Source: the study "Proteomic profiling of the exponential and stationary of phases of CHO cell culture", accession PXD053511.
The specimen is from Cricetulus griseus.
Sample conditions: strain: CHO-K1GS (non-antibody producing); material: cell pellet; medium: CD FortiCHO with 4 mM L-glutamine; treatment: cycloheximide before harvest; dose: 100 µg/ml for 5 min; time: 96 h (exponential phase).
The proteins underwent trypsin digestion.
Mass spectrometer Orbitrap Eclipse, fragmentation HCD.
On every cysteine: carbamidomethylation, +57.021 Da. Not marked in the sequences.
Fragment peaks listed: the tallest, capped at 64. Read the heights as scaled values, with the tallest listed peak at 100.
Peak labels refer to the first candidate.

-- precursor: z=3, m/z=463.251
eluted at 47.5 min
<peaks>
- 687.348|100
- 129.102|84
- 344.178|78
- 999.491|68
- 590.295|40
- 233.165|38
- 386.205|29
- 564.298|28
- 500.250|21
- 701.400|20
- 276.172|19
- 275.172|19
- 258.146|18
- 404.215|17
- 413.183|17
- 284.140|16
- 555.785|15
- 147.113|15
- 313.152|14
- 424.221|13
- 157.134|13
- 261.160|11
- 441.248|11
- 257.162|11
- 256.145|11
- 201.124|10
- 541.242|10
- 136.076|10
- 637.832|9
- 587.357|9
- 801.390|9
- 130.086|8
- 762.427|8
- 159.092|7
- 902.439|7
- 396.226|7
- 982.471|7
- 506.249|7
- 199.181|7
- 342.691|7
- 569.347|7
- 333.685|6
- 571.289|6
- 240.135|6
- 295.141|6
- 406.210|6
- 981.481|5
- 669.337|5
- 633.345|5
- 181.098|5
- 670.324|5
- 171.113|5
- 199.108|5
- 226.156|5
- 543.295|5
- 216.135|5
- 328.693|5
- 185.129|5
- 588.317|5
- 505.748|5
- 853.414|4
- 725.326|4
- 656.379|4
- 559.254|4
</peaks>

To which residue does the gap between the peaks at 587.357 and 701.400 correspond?
Subtraction gives 114.043, which matches the residue mass of asparagine (N) (114.043).

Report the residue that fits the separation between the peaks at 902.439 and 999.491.
The difference is 97.052, which corresponds to proline (P), residue mass 97.053.

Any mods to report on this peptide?
No, there is none to report.

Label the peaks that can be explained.
- 129.10: y1-H2O
- 130.09: y1-NH3
- 147.11: y1
- 159.09: imm. W
- 171.11: internal PT-CO
- 181.10: internal PT-H2O
- 199.11: internal PT
- 226.16: internal KP
- 233.17: a2
- 256.15: internal PW-CO
- 257.16: y2-H2O
- 258.15: y2-NH3
- 261.16: b2
- 275.17: y2
- 276.17: internal FK
- 284.14: internal PW
- 295.14: internal PTN-H2O
- 313.15: internal PTN
- 342.69: b6-NH3++
- 344.18: y5++
- 386.21: y3-H2O
- 404.22: y3
- 413.18: internal PWE
- 441.25: internal KPTN
- 500.25: y8++
- 541.24: internal PWEQ
- 555.79: y9-NH3++
- 564.30: y9++
- 569.35: b5-H2O
- 587.36: b5
- 590.30: y4
- 637.83: y10++
- 669.34: y5-H2O
- 670.32: y5-NH3
- 687.35: y5
- 701.40: b6
- 725.33: internal PTNPWE
- 801.39: y6
- 902.44: y7
- 981.48: y8-H2O
- 982.47: y8-NH3
- 999.49: y8

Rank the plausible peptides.
#1 LFKPTNPWEQK: 0.99

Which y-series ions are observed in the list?
y1, y2, y3, y4, y5, y6, y7, y8, y9 and y10.

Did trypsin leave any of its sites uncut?
Zero missed sites.

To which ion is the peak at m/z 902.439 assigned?
The peak at m/z 902.439 comes from y7, that is, the last 7 residues (TNPWEQK), charge 1+.